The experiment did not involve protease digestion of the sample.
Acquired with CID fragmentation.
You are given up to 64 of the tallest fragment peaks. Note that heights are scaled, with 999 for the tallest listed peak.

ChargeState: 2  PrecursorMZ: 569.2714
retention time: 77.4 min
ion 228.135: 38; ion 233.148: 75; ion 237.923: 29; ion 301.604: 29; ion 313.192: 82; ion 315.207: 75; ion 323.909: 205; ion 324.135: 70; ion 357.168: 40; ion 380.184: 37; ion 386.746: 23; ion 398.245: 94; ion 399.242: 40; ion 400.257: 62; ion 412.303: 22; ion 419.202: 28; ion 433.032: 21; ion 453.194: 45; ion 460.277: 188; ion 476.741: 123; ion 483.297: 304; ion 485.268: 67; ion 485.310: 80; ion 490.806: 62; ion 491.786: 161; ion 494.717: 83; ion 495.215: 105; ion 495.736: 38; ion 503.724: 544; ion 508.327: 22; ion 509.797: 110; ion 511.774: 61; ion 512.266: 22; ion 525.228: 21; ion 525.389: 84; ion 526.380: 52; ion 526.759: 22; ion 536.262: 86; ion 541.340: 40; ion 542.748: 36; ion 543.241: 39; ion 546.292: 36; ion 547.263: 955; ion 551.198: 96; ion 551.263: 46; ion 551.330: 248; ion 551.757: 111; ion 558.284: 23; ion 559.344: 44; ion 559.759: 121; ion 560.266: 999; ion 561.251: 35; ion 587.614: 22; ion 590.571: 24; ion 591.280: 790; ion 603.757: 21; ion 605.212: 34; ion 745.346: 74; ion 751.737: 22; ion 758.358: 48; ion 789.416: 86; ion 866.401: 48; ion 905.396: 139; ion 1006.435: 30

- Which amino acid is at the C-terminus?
  Leucine or isoleucine, L/I.

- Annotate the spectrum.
  233.15 y2 +TL
380.18 y3 +M[Oxidation]
591.28 y5 +PN
866.40 y7 +FQ
419.20 b3 +DRF
547.26 b4 +Q
758.36 b6 +PN
905.40 b7 +M[Oxidation]
453.19 b7^2
1006.44 b8 +T
503.72 b8^2
494.72 b8-18^2
495.22 b8-17^2
560.27 prec-18^2

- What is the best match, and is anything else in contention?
  #1 DRFQPNM[Oxidation]TL - 99%